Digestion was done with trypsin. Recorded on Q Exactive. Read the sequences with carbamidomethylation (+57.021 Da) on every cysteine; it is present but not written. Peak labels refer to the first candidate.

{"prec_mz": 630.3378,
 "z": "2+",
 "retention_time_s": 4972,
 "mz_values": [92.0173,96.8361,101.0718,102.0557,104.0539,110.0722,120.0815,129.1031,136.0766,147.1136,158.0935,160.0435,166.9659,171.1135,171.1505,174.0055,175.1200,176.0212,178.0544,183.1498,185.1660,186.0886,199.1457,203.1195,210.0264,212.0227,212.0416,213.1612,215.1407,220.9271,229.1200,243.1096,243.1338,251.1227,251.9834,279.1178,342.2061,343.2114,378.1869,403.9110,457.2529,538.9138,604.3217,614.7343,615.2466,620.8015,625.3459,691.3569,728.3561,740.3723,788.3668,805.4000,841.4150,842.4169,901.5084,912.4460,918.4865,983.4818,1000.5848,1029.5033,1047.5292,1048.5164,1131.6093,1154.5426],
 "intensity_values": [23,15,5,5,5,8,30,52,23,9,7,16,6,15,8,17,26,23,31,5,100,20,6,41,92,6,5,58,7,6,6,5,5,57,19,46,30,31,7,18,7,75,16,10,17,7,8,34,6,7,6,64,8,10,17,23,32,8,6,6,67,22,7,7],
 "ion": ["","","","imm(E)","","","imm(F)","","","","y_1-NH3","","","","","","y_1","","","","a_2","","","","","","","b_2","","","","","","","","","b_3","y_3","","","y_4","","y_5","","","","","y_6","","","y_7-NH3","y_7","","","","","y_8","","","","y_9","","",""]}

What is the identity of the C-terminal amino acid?
The residue is arginine (R).

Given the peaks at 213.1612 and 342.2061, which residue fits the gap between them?
The gap equals 129.0449 and corresponds to glutamate (E), which has a residue mass of 129.0426.

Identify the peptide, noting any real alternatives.
LVELNSFNPAR
Confidence: high
Next best: -

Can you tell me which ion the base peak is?
The m/z 185.1660 peak is a_2, meaning the first 2 residues (LV), charge 1+, minus CO.

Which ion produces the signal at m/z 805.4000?
The identity of the m/z 805.4000 peak is y_7: the last 7 residues (NSFNPAR), charge 1+.

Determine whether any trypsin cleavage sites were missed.
No missed cleavages.